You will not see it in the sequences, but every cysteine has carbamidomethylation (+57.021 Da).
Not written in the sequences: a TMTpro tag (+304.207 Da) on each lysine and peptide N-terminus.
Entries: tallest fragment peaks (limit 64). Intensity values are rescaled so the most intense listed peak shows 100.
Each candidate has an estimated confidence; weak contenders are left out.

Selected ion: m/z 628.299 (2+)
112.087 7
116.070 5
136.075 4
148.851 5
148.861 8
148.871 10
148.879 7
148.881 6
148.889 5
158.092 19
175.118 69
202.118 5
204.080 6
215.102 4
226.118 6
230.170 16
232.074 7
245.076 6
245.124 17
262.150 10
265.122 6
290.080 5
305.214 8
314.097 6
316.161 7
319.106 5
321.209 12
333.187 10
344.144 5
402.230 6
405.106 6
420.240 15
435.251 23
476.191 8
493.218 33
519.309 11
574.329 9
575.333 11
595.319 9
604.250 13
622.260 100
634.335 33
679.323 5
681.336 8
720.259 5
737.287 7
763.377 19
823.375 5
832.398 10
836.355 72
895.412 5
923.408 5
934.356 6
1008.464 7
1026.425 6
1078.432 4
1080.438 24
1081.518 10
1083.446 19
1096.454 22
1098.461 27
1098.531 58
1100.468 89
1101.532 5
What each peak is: y(1) +R = 175.118, y(2) +S = 262.150, y(3) +A = 333.187, y(4) +C = 493.218, y(5) +E = 622.260, y(6) +D = 737.287, y(7) +V = 836.355, b(1) +D = 420.240, b(2) +V = 519.309, b(3) +D = 634.335, b(4) +E = 763.377, b(5) +C = 923.408, y(1)-NH3 = 158.092, y(2)-NH3 = 245.124, y(3)-NH3 = 316.161, y(4)-NH3 = 476.191, y(5)-H2O = 604.250, y(6)-NH3 = 720.259, a(5) = 895.412, internal CA-CO = 204.080, internal VD = 215.102, internal CA = 232.074, internal DE = 245.076, internal EC = 290.080, internal CAS = 319.106, internal VDE = 344.144, internal DEC = 405.106, imm R-NH3 = 112.087, intact tag = 305.214
Leading candidate: DVDECASR - secure, 99%
Modified residues: only the fixed ones
Matched intensity: 53%
Cleavages seen: 7 of 7
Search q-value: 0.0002
Protein match: Latent-transforming growth factor beta-binding protein 2 (Ltbp2, O08999)
Protein positions: 1042-1049
Protein's organism: Mus musculus
Precursor neutral mass: 1254.583 Da
Residues the ladder does not order: none

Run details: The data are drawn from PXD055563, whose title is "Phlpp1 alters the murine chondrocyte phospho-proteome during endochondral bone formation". Sample source (organism): Mus musculus. Experimental condition: material: chondrocytes; extract: total protein (unenriched); fraction: 03. Digestion was done with trypsin. Recorded on Orbitrap Fusion Lumos.